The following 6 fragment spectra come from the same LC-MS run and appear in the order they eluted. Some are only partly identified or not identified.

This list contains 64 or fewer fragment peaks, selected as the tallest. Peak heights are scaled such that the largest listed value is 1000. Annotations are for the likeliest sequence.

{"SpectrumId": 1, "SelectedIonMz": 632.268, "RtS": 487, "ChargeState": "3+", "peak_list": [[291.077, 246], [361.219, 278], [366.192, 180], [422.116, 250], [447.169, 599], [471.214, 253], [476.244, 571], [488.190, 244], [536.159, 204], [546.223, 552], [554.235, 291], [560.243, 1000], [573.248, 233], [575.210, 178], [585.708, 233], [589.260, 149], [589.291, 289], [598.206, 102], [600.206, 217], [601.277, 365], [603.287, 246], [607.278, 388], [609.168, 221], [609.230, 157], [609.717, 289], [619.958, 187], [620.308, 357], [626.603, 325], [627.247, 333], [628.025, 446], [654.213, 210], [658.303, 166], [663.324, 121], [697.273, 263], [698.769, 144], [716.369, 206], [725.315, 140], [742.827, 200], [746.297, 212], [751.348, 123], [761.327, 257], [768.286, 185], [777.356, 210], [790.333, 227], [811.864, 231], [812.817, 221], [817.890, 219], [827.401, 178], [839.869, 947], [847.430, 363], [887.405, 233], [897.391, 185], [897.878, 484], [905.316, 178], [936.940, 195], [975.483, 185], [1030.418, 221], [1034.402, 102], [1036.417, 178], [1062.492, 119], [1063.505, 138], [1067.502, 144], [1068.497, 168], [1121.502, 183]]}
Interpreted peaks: {"y3 +SVR": 361.219, "y4 +D": 476.244, "y5 +M": 607.278, "y9": 1067.502, "y14²⁺": 839.869, "y14³⁺": 560.243, "y15²⁺ +D": 897.391, "b4": 447.169, "y11-H2O²⁺": 658.303, "parent-NH3³⁺": 626.603, "y9 isotope": 1068.497}
Potential peptides:
1. TDTEDEHSHHVMDSVR (prob. 90%)
Precursor neutral mass: 1893.782 Da

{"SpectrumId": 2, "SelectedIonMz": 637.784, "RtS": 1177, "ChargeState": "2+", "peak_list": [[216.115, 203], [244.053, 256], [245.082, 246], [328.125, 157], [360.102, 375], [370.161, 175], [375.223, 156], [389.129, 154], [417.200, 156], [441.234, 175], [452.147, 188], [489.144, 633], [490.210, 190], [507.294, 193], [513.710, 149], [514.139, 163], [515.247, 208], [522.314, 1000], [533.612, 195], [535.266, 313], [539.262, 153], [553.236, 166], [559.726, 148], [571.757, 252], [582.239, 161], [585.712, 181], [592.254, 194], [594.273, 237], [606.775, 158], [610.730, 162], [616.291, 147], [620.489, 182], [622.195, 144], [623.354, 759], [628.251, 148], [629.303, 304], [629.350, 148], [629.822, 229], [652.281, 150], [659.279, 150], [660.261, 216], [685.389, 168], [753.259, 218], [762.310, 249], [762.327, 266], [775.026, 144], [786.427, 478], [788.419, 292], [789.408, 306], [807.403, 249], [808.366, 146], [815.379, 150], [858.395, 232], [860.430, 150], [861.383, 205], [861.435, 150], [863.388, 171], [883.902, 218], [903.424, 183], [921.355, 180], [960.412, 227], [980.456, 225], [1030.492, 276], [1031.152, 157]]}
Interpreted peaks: {"y4": 522.314, "y5 +T": 623.354, "y6 +Y": 786.427, "y8 +DE": 1030.492, "b3 +DED": 360.102, "b4 +E": 489.144, "b6 +YT": 753.259, "y9-NH3²⁺": 571.757}
Potential peptides:
1. DEDEYTPLHR (prob. 99%)
Precursor neutral mass: 1273.553 Da

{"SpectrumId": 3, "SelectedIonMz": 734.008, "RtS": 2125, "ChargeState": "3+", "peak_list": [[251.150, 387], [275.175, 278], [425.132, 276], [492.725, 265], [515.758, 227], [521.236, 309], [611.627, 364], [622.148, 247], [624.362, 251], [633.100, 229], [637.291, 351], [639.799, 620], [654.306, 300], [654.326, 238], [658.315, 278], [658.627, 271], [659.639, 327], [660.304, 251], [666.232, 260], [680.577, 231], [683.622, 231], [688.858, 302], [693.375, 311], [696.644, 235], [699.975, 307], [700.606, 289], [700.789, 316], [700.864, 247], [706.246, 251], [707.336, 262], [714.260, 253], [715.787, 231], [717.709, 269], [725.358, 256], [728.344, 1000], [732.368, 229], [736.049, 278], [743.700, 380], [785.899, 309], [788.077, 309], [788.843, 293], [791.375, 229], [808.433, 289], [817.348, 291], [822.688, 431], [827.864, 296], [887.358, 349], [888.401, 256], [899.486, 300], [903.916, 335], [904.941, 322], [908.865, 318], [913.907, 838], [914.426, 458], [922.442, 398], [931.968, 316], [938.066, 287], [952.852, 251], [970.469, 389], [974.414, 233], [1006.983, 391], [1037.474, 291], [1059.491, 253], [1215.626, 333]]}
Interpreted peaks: {"y8": 922.442, "y9 +H": 1059.491, "y13²⁺": 788.843, "y15²⁺ +HL": 913.907, "y16³⁺ +M(ox)": 658.627, "b5": 624.362, "b10²⁺": 639.799, "y9-H2O²⁺": 521.236, "parent-NH3³⁺": 728.344}
Potential peptides:
1. LLM(ox)HLEEMQHTISTDEEK (prob. 60%)
Precursor neutral mass: 2199.002 Da

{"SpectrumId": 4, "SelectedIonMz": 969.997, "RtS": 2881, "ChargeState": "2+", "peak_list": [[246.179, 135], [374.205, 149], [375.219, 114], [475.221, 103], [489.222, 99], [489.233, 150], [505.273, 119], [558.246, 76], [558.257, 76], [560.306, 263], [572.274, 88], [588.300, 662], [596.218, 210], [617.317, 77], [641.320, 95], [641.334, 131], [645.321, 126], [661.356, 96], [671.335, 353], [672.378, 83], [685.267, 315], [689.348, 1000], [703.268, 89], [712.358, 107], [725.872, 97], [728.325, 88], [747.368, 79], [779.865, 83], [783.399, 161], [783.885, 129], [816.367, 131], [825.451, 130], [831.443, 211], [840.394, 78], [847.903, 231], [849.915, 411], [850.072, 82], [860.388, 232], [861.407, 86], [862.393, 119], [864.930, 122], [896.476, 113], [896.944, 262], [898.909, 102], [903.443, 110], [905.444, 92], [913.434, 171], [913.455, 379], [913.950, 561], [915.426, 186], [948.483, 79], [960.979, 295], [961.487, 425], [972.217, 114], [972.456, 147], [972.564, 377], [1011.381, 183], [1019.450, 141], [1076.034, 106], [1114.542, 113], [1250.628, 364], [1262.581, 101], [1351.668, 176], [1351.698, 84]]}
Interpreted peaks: {"y2 +VK": 246.179, "y3 +E": 375.219, "y5 +HE": 641.320, "y6 +A": 712.358, "y7 +L": 825.451, "y8 +A": 896.476, "y11 +PEQ": 1250.628, "y12 +T": 1351.698, "y13²⁺ +V": 725.872, "y14²⁺ +D": 783.399, "y15²⁺ +Y": 864.930, "y16²⁺ +P": 913.455, "b3 +LPY": 374.205, "b4 +D": 489.233, "b5 +V": 588.300, "b6 +T": 689.348, "b10": 1114.542, "b16²⁺": 896.944, "y11-NH3²⁺": 617.317, "b6-H2O": 671.335, "a5": 560.306, "a6": 661.356, "parent-H2O²⁺": 960.979, "parent-NH3²⁺": 961.487, "y16²⁺ isotope": 913.950}
Potential peptides:
1. LPYDVTPEQALAHEEVK (prob. 99%)
Precursor neutral mass: 1937.979 Da

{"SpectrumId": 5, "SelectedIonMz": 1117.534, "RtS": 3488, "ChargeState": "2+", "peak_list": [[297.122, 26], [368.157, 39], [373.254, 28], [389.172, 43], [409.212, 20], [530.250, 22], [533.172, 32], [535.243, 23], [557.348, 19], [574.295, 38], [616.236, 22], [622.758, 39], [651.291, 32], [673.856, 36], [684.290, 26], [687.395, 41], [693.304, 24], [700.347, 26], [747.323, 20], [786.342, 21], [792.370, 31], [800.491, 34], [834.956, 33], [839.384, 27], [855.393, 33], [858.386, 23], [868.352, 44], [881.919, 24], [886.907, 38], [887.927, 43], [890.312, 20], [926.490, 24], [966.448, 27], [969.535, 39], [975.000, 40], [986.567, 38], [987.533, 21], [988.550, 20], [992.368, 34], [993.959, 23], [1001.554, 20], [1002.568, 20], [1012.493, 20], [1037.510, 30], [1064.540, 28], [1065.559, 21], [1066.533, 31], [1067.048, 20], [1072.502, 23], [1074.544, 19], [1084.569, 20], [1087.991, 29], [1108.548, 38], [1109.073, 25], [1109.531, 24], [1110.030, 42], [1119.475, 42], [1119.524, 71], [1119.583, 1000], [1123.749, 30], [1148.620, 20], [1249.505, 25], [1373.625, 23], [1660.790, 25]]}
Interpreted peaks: {"y6": 687.395, "y7 +I": 800.491, "y9 +EG": 986.567, "y15²⁺": 881.919, "b8": 839.384, "y9-NH3": 969.535, "y17-H2O²⁺": 993.959, "parent-H2O²⁺": 1108.548}
Potential peptides:
1. GATELTHEDYMEGILEVQAK (prob. 90%)
Precursor neutral mass: 2233.053 Da

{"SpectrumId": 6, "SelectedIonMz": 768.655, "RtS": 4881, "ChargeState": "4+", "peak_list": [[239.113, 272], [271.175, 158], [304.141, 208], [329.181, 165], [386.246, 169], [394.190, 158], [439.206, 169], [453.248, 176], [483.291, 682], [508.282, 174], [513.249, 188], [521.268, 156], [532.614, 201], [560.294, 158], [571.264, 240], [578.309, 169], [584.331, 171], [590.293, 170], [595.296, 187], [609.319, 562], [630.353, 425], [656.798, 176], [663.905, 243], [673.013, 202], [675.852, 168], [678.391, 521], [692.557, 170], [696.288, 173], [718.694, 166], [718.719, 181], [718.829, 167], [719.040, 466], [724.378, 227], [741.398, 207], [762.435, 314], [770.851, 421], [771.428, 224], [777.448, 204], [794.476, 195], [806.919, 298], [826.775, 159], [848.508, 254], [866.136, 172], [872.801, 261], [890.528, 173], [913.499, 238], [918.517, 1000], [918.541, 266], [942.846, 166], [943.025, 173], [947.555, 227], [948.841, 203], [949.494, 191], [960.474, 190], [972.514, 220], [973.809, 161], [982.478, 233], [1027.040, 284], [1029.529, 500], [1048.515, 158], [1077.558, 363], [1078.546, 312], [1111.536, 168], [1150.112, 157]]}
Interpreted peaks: {"y4": 386.246, "y5 +P": 483.291, "y6 +F": 630.353, "y16²⁺": 913.499, "y16³⁺": 609.319, "y20²⁺": 1077.558, "y20³⁺": 718.719, "y26³⁺": 948.841, "y27³⁺ +A": 972.514, "b6": 595.296, "b9 +PLL": 918.517, "b10²⁺ +P": 508.282, "y12-NH3²⁺": 675.852, "a9": 890.528}
Potential peptides:
1. GVAMVHPLLPGSSTIMIHDLC(cam)LVFPAPAK (prob. 90%)
Precursor neutral mass: 3070.591 Da

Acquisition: Taxonomy: Homo sapiens. Sample conditions: material: esophagogastric junction tissue. The protein sample was treated with trypsin for digestion. The instrument used was autoflex.